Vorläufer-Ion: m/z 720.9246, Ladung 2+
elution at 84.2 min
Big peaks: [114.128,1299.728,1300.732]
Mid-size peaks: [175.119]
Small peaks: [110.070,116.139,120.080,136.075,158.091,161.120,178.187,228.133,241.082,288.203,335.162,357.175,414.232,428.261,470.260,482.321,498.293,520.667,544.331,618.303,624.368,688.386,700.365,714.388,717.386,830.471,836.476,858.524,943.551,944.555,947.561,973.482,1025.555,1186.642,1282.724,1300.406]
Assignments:
175.119	y_1 +R
717.386	y_6
830.471	y_7 +I
943.551	y_8 +L
1186.642	y_10 +NE
1299.728	y_11 +I
498.293	b_4
158.091	y_1-NH3
700.365	y_6-NH3
114.128	a_1
228.133	int(IN)
357.175	int(INE)
414.232	int(LTAQ)
470.260	int(INEL)
944.555	y_8 M+1
1300.732	y_11 M+1
Rank 1: [Dimethyl]-IINELILTAQER - 0.90
Formula: C64H113N17O20; Monoisotopic mass: 1439.8348 Da; Precursor mass error: -0.1 ppm; Explained intensity: 71%; Backbone bonds with an ion: 6 of 11; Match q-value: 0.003; Source protein: Far upstream element (FUSE) binding protein 3 (Fubp3, Q3TIX6); Residues: 316-327; Taxon: Mus musculus; Precursor neutral mass: 1439.835 Da

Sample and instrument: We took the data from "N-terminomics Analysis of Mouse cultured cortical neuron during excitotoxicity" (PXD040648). The analysed material came from Mus musculus. Recorded for this sample: strain: C57BL/6; material: primary cortical neurons (embryonic, 7 days in vitro); medium: neurobasal medium with B27; extract: N-terminal peptide enrichment (TAILS); fraction: fraction 1. The protease here was trypsin. Note that the data were acquired on LTQ Orbitrap with HCD fragmentation.